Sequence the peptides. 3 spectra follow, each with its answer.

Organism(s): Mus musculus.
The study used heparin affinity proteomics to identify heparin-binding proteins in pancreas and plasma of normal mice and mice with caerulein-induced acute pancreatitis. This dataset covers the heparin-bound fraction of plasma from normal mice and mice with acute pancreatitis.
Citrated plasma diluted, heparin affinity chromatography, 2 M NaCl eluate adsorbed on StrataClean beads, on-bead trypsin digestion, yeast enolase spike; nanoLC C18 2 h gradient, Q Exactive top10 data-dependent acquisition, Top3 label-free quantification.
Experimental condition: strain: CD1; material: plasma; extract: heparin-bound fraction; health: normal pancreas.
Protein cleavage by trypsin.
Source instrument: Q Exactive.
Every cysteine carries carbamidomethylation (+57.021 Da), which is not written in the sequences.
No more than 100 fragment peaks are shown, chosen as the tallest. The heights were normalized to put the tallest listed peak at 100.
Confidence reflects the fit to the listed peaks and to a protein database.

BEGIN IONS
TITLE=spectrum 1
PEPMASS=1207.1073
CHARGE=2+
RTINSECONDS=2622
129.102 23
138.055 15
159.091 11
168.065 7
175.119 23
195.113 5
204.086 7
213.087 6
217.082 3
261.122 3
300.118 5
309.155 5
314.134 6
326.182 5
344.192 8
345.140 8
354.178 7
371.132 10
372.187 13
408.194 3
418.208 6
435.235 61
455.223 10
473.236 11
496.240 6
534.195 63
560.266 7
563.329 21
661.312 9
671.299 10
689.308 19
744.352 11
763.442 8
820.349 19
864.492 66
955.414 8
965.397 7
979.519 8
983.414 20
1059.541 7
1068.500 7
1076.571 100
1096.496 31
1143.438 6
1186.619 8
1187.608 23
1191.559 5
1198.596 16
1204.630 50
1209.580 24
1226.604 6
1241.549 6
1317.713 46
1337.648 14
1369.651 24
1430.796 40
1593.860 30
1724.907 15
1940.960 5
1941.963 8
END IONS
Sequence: KGGETSEMYLIQPDTSIKPYR - 0.99
Peak labels: 1076.571 (y9) | 864.492 (y7) | 435.235 (y3) | 1204.630 (y10) | 1317.713 (y11) | 1430.796 (y12) | 1096.496 (b10) | 1593.860 (y13) | 1209.580 (b11) | 175.119 (y1) | 1187.608 (y10-17) | 563.329 (y4) | 983.414 (b9) | 820.349 (b8) | 689.308 (b7) | 1198.596 (precursor-17^2) | 1724.907 (y14) | 1337.648 (b12) | 372.187 (b4) | 473.236 (b5) | 671.299 (b7-18) | 455.223 (b5-18) | 661.312 (a7) | 763.442 (y6) | 345.140 (int(GGET)) | 979.519 (y8) | 955.414 (a9) | 1941.963 (y16+i) | 344.192 (a4) | 1186.619 (y10-18) | 1068.500 (a10) | 354.178 (b4-18) | 560.266 (b6) | 965.397 (b9-18) | 1059.541 (y9-17) | 418.208 (y3-17) | 314.134 (int(PDT)) | 213.087 (int(PD)) | 1940.960 (y16) | 1191.559 (b11-18) | 217.082 (int(SE)) | 408.194 (int(MYL)) | 261.122 (int(PY))

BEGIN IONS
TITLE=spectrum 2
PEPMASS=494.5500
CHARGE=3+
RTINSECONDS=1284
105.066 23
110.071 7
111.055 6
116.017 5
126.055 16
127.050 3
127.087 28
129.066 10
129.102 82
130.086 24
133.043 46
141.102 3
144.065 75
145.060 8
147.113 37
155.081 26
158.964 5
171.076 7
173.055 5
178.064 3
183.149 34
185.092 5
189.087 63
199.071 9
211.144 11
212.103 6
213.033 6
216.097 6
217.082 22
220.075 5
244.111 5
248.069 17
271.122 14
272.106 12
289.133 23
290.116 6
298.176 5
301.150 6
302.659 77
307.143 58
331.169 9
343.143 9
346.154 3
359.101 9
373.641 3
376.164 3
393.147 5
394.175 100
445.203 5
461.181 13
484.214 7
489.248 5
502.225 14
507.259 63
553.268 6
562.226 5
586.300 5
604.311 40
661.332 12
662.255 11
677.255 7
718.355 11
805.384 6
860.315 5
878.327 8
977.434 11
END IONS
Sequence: DTCKGDSGGPLSCK - 0.99
Peak labels: 394.175 (y3) | 129.102 (y1-18) | 302.659 (y5^2) | 507.259 (y4) | 189.087 (a2) | 307.143 (y2) | 133.043 (Imm-C(cam)) | 604.311 (y5) | 147.113 (y1) | 183.149 (int(PL-28)) | 127.087 (int(GP-28)) | 155.081 (int(GP)) | 130.086 (y1-17) | 289.133 (y2-18) | 217.082 (b2) | 248.069 (int(SC)) | 461.181 (int(CKGD)) | 661.332 (y6) | 977.434 (y10) | 718.355 (y7) | 211.144 (int(PL)) | 331.169 (y6^2) | 359.101 (b3-18) | 199.071 (b2-18) | 878.327 (b9) | 145.060 (int(SG)) | 677.255 (b6) | 290.116 (y2-17) | 805.384 (y8) | 212.103 (int(GGP)) | 553.268 (y11^2) | 301.150 (int(KGD)) | 298.176 (int(PLS)) | 562.226 (b5) | 489.248 (y4-18) | 173.055 (int(GD)) | 220.075 (int(SC-28)) | 586.300 (y5-18) | 860.315 (b9-18) | 376.164 (y3-18) | 346.154 (int(CKG)) | 127.050 (int(SG-18)) | 373.641 (b7-18^2)

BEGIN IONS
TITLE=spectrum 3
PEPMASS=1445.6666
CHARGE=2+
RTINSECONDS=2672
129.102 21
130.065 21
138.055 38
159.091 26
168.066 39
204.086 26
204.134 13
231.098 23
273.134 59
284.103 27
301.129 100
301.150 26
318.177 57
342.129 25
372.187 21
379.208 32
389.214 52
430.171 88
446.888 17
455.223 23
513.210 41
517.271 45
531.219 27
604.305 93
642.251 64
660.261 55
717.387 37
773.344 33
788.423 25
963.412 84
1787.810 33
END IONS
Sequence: NWETEITTQPDGGKAENCAALSGAANGK - 0.90
Peak labels: 301.129 (b2) | 604.305 (y7) | 430.171 (b3) | 642.251 (b5-18) | 273.134 (a2) | 318.177 (y3) | 660.261 (b5) | 389.214 (y4) | 517.271 (y6) | 513.210 (b4-18) | 717.387 (y8) | 773.344 (b6) | 284.103 (b2-17) | 531.219 (b4) | 301.150 (y3-17) | 159.091 (Imm-W) | 788.423 (y9) | 455.223 (int(PDGGK)) | 231.098 (int(ET)) | 129.102 (y1-18) | 372.187 (y4-17) | 204.134 (y2)